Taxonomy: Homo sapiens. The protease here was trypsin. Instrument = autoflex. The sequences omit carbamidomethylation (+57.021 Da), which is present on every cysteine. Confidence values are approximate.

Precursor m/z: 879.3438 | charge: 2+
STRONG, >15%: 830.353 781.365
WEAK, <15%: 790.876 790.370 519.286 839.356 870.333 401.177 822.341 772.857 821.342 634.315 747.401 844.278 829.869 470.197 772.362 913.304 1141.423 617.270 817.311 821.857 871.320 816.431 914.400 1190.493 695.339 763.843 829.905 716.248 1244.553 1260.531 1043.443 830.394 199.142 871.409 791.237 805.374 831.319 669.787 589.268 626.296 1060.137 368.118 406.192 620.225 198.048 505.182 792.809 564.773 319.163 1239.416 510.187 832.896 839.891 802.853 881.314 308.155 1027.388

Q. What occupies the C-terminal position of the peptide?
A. Arginine, written R.

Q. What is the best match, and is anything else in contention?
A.
#1 REDS(+79.97)FES(+79.97)LDSLGSR | 0.99

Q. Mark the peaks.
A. 401.177 is b3+, 470.197 is b4-H3PO4+, 519.286 is y5+, 617.270 is b5-H3PO4+, 634.315 is y6+, 747.401 is y7+, 816.431 is y8-H3PO4+, 830.353 is precursor-H3PO4++, 844.278 is b6+, 870.333 is precursor-H2O++, 913.304 is b7-H3PO4+, 914.400 is y8+, 1043.443 is y9+, 1141.423 is b9-H3PO4+, 1190.493 is y10+, 1239.416 is b9+

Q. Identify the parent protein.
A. LIM domain only protein 7 (LMO7, Q8WWI1), residues 243 to 256.

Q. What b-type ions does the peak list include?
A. b3, b6 and b9.

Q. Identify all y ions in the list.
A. y5, y6, y7, y8, y9 and y10.